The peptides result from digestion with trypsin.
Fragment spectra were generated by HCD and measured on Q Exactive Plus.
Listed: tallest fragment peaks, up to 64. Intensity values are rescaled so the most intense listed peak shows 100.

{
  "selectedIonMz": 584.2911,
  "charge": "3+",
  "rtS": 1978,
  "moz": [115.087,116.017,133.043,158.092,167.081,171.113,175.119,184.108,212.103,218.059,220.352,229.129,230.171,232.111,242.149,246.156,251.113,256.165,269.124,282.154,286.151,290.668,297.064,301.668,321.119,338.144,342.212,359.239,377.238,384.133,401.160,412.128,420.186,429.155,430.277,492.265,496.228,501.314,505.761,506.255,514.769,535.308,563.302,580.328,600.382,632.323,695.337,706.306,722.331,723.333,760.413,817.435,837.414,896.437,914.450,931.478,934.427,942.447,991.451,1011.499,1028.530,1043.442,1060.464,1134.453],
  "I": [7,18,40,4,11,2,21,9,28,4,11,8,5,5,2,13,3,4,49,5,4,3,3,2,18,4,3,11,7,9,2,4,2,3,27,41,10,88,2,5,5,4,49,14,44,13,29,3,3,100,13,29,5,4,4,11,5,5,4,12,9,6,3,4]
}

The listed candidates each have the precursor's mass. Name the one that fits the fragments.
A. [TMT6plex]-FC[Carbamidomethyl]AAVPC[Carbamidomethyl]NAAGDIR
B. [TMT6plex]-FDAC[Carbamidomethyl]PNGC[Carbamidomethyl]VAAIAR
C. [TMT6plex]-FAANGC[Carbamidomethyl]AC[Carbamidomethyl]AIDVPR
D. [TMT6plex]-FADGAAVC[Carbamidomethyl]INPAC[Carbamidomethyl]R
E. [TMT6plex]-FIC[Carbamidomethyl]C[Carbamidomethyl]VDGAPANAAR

It's B: [TMT6plex]-FDAC[Carbamidomethyl]PNGC[Carbamidomethyl]VAAIAR. Count of matched b and y ions: 3 for A, 17 for B, 2 for C, 3 for D and 3 for E.

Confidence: 99%
Ions assigned: y1 (175.119), y2 (246.156), y3 (359.239), y4 (430.277), y5 (501.314), y6 (600.382), y7 (760.413), y8 (817.435), y9 (931.478), y10 (1028.530), y10++ (514.769), b1 (377.238), b2 (492.265), b3 (563.302), b4 (723.333), b6 (934.427), b7 (991.451), y1-NH3 (158.092), y2-NH3 (229.129), y3-NH3 (342.212), y9-NH3 (914.450), y10-NH3 (1011.499), y10-NH3++ (506.255), b8-NH3 (1134.453), a3 (535.308), a4 (695.337), internal-VA (171.113), internal-PN-CO (184.108), internal-PN (212.103), internal-GC[Carbamidomethyl] (218.059), internal-VAA (242.149), internal-AAI (256.165), internal-PNG (269.124), internal-C[Carbamidomethyl]PNG (429.155), imm C(cam) (133.043), whole tag (230.171)